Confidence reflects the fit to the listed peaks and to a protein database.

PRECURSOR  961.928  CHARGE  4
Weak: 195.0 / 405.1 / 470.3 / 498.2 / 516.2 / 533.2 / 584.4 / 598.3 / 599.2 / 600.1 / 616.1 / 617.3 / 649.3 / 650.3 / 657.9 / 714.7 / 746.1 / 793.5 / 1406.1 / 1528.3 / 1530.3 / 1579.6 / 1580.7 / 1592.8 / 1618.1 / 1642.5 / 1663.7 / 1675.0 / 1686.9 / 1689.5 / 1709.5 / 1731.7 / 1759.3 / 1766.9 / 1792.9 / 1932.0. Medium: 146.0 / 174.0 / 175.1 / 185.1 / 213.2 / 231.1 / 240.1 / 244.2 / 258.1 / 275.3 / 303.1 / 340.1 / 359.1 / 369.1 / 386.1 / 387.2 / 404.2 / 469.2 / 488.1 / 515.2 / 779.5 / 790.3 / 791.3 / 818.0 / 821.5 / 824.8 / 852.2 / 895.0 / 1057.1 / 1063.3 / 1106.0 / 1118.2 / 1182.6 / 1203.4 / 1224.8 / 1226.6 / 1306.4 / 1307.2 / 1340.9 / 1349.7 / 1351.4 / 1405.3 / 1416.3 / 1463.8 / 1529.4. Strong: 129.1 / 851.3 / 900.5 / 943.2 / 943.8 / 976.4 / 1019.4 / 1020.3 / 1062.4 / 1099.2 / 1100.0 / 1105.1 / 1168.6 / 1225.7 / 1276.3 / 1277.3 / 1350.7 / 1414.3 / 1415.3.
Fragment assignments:
- a1, 146.0
- b1, 174.0
- a2, 275.3
- y2 or b2, 303.1
- b3-H2O, 386.1
- b3, 404.2
- b4-H2O, 515.2
- b4, 533.2
- y9++, 584.4
- y5, 649.3
- y20+++, 779.5
- b6, 790.3
- y22+++, 851.3
- y24+++, 943.2
- y25+++, 976.4
- y26+++ or y8-NH3, 1019.4
- y27+++, 1062.4
- y28+++, 1105.1
- y19++, 1118.2
- y20++, 1168.6
- y21++, 1225.7
- y22++, 1276.3
- y23++, 1349.7
- b24++ or y24-H2O++, 1405.3
- y24++, 1414.3
- y25++, 1463.8
- y26++, 1528.3
- y13, 1579.6
- b15-H2O, 1792.9
What it could be:
1. [Acetyl]-METEQEEVEFTNTEANGKRPAEDMEEEQAFKR | 99%
Elemental formula: C159H246N44O63S2
Source protein: Heterogeneous nuclear ribonucleoprotein K (hnrnpk.S, Q7ZXK8)
Location: 1-32
Residues whose order the peaks leave open: E2-T3, E14-R19, P20-D23, M24-E27, Q28-R32

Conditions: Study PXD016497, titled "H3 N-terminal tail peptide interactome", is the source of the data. The sample comes from Xenopus laevis. Sample conditions: material: egg extract; extract: biotinylated H3.3 N-terminal tail peptide pull-down, streptavidin beads. Digest: trypsin. Spectra were acquired by HCD fragmentation; the instrument was Orbitrap Fusion. Expect fragment mass errors of up to 0.5 m/z.